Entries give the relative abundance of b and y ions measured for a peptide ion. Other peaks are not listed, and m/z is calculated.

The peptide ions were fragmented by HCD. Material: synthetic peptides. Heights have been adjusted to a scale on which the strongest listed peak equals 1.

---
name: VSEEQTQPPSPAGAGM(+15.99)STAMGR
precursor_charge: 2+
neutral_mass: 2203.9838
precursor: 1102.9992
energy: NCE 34
ions:
- {mz: 175.12, rel: 0.13, annotation: "y1"}
- {mz: 445.19, rel: 0.08, annotation: "b4"}
- {mz: 561.76, rel: 0.06, annotation: "y12 2+"}
- {mz: 573.25, rel: 0.07, annotation: "b5"}
- {mz: 674.30, rel: 0.11, annotation: "b6"}
- {mz: 702.32, rel: 0.48, annotation: "y15 2+"}
- {mz: 826.35, rel: 0.10, annotation: "y8"}
- {mz: 954.41, rel: 0.09, annotation: "y10"}
- {mz: 1122.50, rel: 0.25, annotation: "y12"}
- {mz: 1209.54, rel: 0.08, annotation: "y13"}
- {mz: 1306.59, rel: 0.16, annotation: "y14"}
- {mz: 1403.64, rel: 1.00, annotation: "y15"}
- {mz: 1531.70, rel: 0.07, annotation: "y16"}

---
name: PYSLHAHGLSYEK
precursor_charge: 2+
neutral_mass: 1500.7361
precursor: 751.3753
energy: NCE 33
ions:
- {mz: 147.11, rel: 0.45, annotation: "y1"}
- {mz: 261.12, rel: 0.60, annotation: "b2"}
- {mz: 276.16, rel: 0.33, annotation: "y2"}
- {mz: 348.16, rel: 0.88, annotation: "b3"}
- {mz: 432.21, rel: 0.12, annotation: "b8 2+"}
- {mz: 439.22, rel: 0.26, annotation: "y3"}
- {mz: 461.24, rel: 0.20, annotation: "b4"}
- {mz: 488.75, rel: 0.13, annotation: "b9 2+"}
- {mz: 521.26, rel: 0.38, annotation: "y9 2+"}
- {mz: 526.25, rel: 0.46, annotation: "y4"}
- {mz: 532.27, rel: 0.31, annotation: "b10 2+"}
- {mz: 577.80, rel: 0.08, annotation: "y10 2+"}
- {mz: 598.30, rel: 0.43, annotation: "b5"}
- {mz: 613.80, rel: 0.16, annotation: "b11 2+"}
- {mz: 621.32, rel: 0.39, annotation: "y11 2+"}
- {mz: 639.33, rel: 0.08, annotation: "y5"}
- {mz: 669.34, rel: 0.44, annotation: "b6"}
- {mz: 678.32, rel: 0.17, annotation: "b12 2+"}
- {mz: 696.36, rel: 0.78, annotation: "y6"}
- {mz: 702.85, rel: 0.22, annotation: "y12 2+"}
- {mz: 806.39, rel: 0.24, annotation: "b7"}
- {mz: 833.42, rel: 1.00, annotation: "y7"}
- {mz: 863.42, rel: 0.24, annotation: "b8"}
- {mz: 904.45, rel: 0.94, annotation: "y8"}
- {mz: 976.50, rel: 0.22, annotation: "b9"}
- {mz: 1041.51, rel: 0.94, annotation: "y9"}
- {mz: 1063.53, rel: 0.19, annotation: "b10"}
- {mz: 1154.60, rel: 0.22, annotation: "y10"}
- {mz: 1226.60, rel: 0.13, annotation: "b11"}
- {mz: 1241.63, rel: 0.55, annotation: "y11"}
- {mz: 1355.64, rel: 0.20, annotation: "b12"}
- {mz: 1404.69, rel: 0.19, annotation: "y12"}

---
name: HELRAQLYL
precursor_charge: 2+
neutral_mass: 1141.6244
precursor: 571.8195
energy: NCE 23
ions:
- {mz: 132.10, rel: 0.04, annotation: "y1"}
- {mz: 267.11, rel: 0.18, annotation: "b2"}
- {mz: 295.17, rel: 0.16, annotation: "y2"}
- {mz: 368.20, rel: 0.07, annotation: "b6 2+"}
- {mz: 380.19, rel: 0.01, annotation: "b3"}
- {mz: 408.25, rel: 0.02, annotation: "y3"}
- {mz: 424.74, rel: 0.48, annotation: "b7 2+"}
- {mz: 506.27, rel: 1.00, annotation: "b8 2+"}
- {mz: 536.31, rel: 0.02, annotation: "y4"}
- {mz: 607.34, rel: 0.02, annotation: "y5"}
- {mz: 735.39, rel: 0.08, annotation: "b6"}
- {mz: 763.45, rel: 0.03, annotation: "y6"}
- {mz: 848.47, rel: 0.24, annotation: "b7"}
- {mz: 876.53, rel: 0.20, annotation: "y7"}
- {mz: 1005.57, rel: 0.18, annotation: "y8"}
- {mz: 1011.54, rel: 0.05, annotation: "b8"}

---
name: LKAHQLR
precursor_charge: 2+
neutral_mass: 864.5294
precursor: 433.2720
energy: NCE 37
ions:
- {mz: 175.12, rel: 0.24, annotation: "y1"}
- {mz: 242.19, rel: 0.05, annotation: "b2"}
- {mz: 277.16, rel: 0.31, annotation: "y4 2+"}
- {mz: 288.20, rel: 0.09, annotation: "y2"}
- {mz: 312.68, rel: 0.09, annotation: "y5 2+"}
- {mz: 313.22, rel: 0.03, annotation: "b3"}
- {mz: 376.73, rel: 0.15, annotation: "y6 2+"}
- {mz: 416.26, rel: 0.23, annotation: "y3"}
- {mz: 553.32, rel: 0.39, annotation: "y4"}
- {mz: 578.34, rel: 0.01, annotation: "b5"}
- {mz: 624.36, rel: 1.00, annotation: "y5"}
- {mz: 752.45, rel: 0.12, annotation: "y6"}

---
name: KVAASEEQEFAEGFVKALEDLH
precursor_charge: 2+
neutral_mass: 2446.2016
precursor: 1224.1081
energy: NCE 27
ions:
- {mz: 156.08, rel: 1.00, annotation: "y1"}
- {mz: 269.16, rel: 1.00, annotation: "y2"}
- {mz: 299.21, rel: 0.14, annotation: "b3"}
- {mz: 370.24, rel: 0.14, annotation: "b4"}
- {mz: 384.19, rel: 0.42, annotation: "y3"}
- {mz: 457.28, rel: 0.10, annotation: "b5"}
- {mz: 513.23, rel: 0.37, annotation: "y4"}
- {mz: 586.32, rel: 0.29, annotation: "b6"}
- {mz: 626.31, rel: 0.37, annotation: "y5"}
- {mz: 697.35, rel: 0.59, annotation: "y6"}
- {mz: 715.36, rel: 0.31, annotation: "b7"}
- {mz: 825.45, rel: 0.36, annotation: "y7"}
- {mz: 843.42, rel: 0.24, annotation: "b8"}
- {mz: 924.51, rel: 0.20, annotation: "y8"}
- {mz: 972.46, rel: 0.34, annotation: "b9"}
- {mz: 1090.03, rel: 0.12, annotation: "b20 2+"}
- {mz: 1110.53, rel: 0.14, annotation: "y20 2+"}
- {mz: 1119.53, rel: 0.15, annotation: "b10"}
- {mz: 1128.60, rel: 0.32, annotation: "y10"}
- {mz: 1146.57, rel: 0.15, annotation: "b21 2+"}
- {mz: 1190.57, rel: 0.20, annotation: "b11"}
- {mz: 1319.61, rel: 0.17, annotation: "b12"}

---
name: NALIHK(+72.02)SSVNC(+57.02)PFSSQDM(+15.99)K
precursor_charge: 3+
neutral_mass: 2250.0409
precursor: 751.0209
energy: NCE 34
ions:
- {mz: 147.11, rel: 0.16, annotation: "y1"}
- {mz: 186.09, rel: 0.26, annotation: "b2"}
- {mz: 294.15, rel: 0.24, annotation: "y2"}
- {mz: 299.17, rel: 0.26, annotation: "b3"}
- {mz: 409.18, rel: 0.13, annotation: "y3"}
- {mz: 412.26, rel: 0.05, annotation: "b4"}
- {mz: 478.21, rel: 0.25, annotation: "y8 2+"}
- {mz: 549.31, rel: 0.12, annotation: "b5"}
- {mz: 624.27, rel: 0.25, annotation: "y5"}
- {mz: 711.30, rel: 0.63, annotation: "y6"}
- {mz: 749.43, rel: 0.30, annotation: "b6"}
- {mz: 836.46, rel: 0.20, annotation: "b7"}
- {mz: 858.37, rel: 0.24, annotation: "y7"}
- {mz: 923.49, rel: 0.31, annotation: "b8"}
- {mz: 955.42, rel: 1.00, annotation: "y8"}
- {mz: 1022.56, rel: 0.19, annotation: "b9"}
- {mz: 1136.61, rel: 0.31, annotation: "b10"}

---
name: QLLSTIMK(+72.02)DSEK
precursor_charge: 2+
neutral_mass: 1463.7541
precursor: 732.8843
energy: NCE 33
ions:
- {mz: 147.11, rel: 1.00, annotation: "y1"}
- {mz: 242.15, rel: 0.51, annotation: "b2"}
- {mz: 355.23, rel: 0.13, annotation: "b3"}
- {mz: 478.21, rel: 0.23, annotation: "y4"}
- {mz: 678.33, rel: 0.25, annotation: "y5"}
- {mz: 809.37, rel: 0.42, annotation: "y6"}
- {mz: 922.46, rel: 0.21, annotation: "y7"}
- {mz: 1023.50, rel: 0.16, annotation: "y8"}
- {mz: 1110.53, rel: 0.40, annotation: "y9"}
- {mz: 1223.62, rel: 0.46, annotation: "y10"}

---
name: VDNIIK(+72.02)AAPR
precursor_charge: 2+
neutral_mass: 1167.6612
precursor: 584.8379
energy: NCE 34
ions:
- {mz: 175.12, rel: 0.28, annotation: "y1"}
- {mz: 215.10, rel: 0.17, annotation: "b2"}
- {mz: 272.17, rel: 0.22, annotation: "y2"}
- {mz: 329.15, rel: 0.40, annotation: "b3"}
- {mz: 343.21, rel: 0.14, annotation: "y3"}
- {mz: 364.23, rel: 0.02, annotation: "y6 2+"}
- {mz: 414.25, rel: 0.35, annotation: "y4"}
- {mz: 442.23, rel: 0.10, annotation: "b4"}
- {mz: 614.36, rel: 0.64, annotation: "y5"}
- {mz: 727.45, rel: 1.00, annotation: "y6"}
- {mz: 840.53, rel: 0.16, annotation: "y7"}
- {mz: 954.57, rel: 0.22, annotation: "y8"}
- {mz: 1069.60, rel: 0.15, annotation: "y9"}

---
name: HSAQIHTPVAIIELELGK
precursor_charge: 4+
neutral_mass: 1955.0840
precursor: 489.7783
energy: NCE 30
ions:
- {mz: 147.11, rel: 0.04, annotation: "y1"}
- {mz: 204.13, rel: 0.13, annotation: "y2"}
- {mz: 225.10, rel: 0.03, annotation: "b2"}
- {mz: 317.22, rel: 0.19, annotation: "y3"}
- {mz: 337.67, rel: 0.03, annotation: "b6 2+"}
- {mz: 388.20, rel: 0.22, annotation: "b7 2+"}
- {mz: 401.24, rel: 0.01, annotation: "y7 2+"}
- {mz: 446.26, rel: 0.11, annotation: "y4"}
- {mz: 486.26, rel: 0.36, annotation: "b9 2+"}
- {mz: 521.78, rel: 1.00, annotation: "b10 2+"}
- {mz: 537.28, rel: 0.02, annotation: "b5"}
- {mz: 559.34, rel: 0.25, annotation: "y5"}
- {mz: 578.32, rel: 0.31, annotation: "b11 2+"}
- {mz: 634.86, rel: 0.02, annotation: "b12 2+"}
- {mz: 674.34, rel: 0.02, annotation: "b6"}
- {mz: 688.39, rel: 0.36, annotation: "y6"}
- {mz: 699.38, rel: 0.02, annotation: "b13 2+"}
- {mz: 775.38, rel: 0.11, annotation: "b7"}
- {mz: 801.47, rel: 0.19, annotation: "y7"}
- {mz: 1042.54, rel: 0.06, annotation: "b10"}

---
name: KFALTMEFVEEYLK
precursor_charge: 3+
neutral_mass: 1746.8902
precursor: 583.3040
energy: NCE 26
ions:
- {mz: 147.11, rel: 0.10, annotation: "y1"}
- {mz: 260.20, rel: 0.07, annotation: "y2"}
- {mz: 347.21, rel: 0.03, annotation: "b3"}
- {mz: 390.71, rel: 0.14, annotation: "y6 2+"}
- {mz: 411.21, rel: 0.06, annotation: "b7 2+"}
- {mz: 423.26, rel: 0.10, annotation: "y3"}
- {mz: 460.29, rel: 0.11, annotation: "b4"}
- {mz: 464.24, rel: 0.15, annotation: "y7 2+"}
- {mz: 484.75, rel: 0.03, annotation: "b8 2+"}
- {mz: 534.28, rel: 0.03, annotation: "b9 2+"}
- {mz: 552.30, rel: 0.22, annotation: "y4"}
- {mz: 561.34, rel: 0.33, annotation: "b5"}
- {mz: 594.29, rel: 0.02, annotation: "y9 2+"}
- {mz: 663.33, rel: 0.10, annotation: "b11 2+"}
- {mz: 681.35, rel: 1.00, annotation: "y5"}
- {mz: 692.38, rel: 0.37, annotation: "b6"}
- {mz: 780.41, rel: 0.68, annotation: "y6"}
- {mz: 821.42, rel: 0.71, annotation: "b7"}
- {mz: 927.48, rel: 0.58, annotation: "y7"}
- {mz: 968.49, rel: 0.41, annotation: "b8"}
- {mz: 1056.52, rel: 0.19, annotation: "y8"}
- {mz: 1067.56, rel: 0.05, annotation: "b9"}
- {mz: 1187.57, rel: 0.02, annotation: "y9"}
- {mz: 1325.64, rel: 0.02, annotation: "b11"}

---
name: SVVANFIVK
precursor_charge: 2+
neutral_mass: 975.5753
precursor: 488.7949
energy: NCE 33
ions:
- {mz: 147.11, rel: 0.20, annotation: "y1"}
- {mz: 187.11, rel: 0.76, annotation: "b2"}
- {mz: 246.18, rel: 0.19, annotation: "y2"}
- {mz: 286.18, rel: 0.07, annotation: "b3"}
- {mz: 346.21, rel: 0.13, annotation: "y6 2+"}
- {mz: 357.21, rel: 0.03, annotation: "b4"}
- {mz: 359.27, rel: 0.14, annotation: "y3"}
- {mz: 506.33, rel: 0.11, annotation: "y4"}
- {mz: 620.38, rel: 0.21, annotation: "y5"}
- {mz: 691.41, rel: 0.69, annotation: "y6"}
- {mz: 790.48, rel: 1.00, annotation: "y7"}

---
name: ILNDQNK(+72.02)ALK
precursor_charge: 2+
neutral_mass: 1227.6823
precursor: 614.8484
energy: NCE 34
ions:
- {mz: 147.11, rel: 0.39, annotation: "y1"}
- {mz: 227.18, rel: 0.25, annotation: "b2"}
- {mz: 260.20, rel: 0.09, annotation: "y2"}
- {mz: 331.23, rel: 0.13, annotation: "y3"}
- {mz: 341.22, rel: 0.04, annotation: "b3"}
- {mz: 456.25, rel: 0.03, annotation: "b4"}
- {mz: 501.76, rel: 0.03, annotation: "y8 2+"}
- {mz: 531.35, rel: 0.12, annotation: "y4"}
- {mz: 645.39, rel: 0.18, annotation: "y5"}
- {mz: 773.45, rel: 0.17, annotation: "y6"}
- {mz: 888.48, rel: 0.31, annotation: "y7"}
- {mz: 898.46, rel: 0.07, annotation: "b7"}
- {mz: 969.50, rel: 0.03, annotation: "b8"}
- {mz: 1002.52, rel: 1.00, annotation: "y8"}
- {mz: 1115.61, rel: 0.22, annotation: "y9"}

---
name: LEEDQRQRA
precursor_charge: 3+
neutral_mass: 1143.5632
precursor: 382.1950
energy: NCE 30
ions:
- {mz: 243.13, rel: 0.05, annotation: "b2"}
- {mz: 246.16, rel: 0.02, annotation: "y2"}
- {mz: 329.69, rel: 0.69, annotation: "y5 2+"}
- {mz: 374.21, rel: 0.07, annotation: "y3"}
- {mz: 387.20, rel: 0.12, annotation: "y6 2+"}
- {mz: 451.73, rel: 0.45, annotation: "y7 2+"}
- {mz: 516.25, rel: 1.00, annotation: "y8 2+"}

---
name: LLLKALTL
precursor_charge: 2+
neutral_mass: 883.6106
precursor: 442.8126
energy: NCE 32
ions:
- {mz: 132.10, rel: 0.63, annotation: "y1"}
- {mz: 227.18, rel: 0.53, annotation: "b2"}
- {mz: 233.15, rel: 0.40, annotation: "y2"}
- {mz: 539.39, rel: 0.41, annotation: "b5"}
- {mz: 545.37, rel: 0.47, annotation: "y5"}
- {mz: 652.48, rel: 0.16, annotation: "b6"}
- {mz: 658.45, rel: 1.00, annotation: "y6"}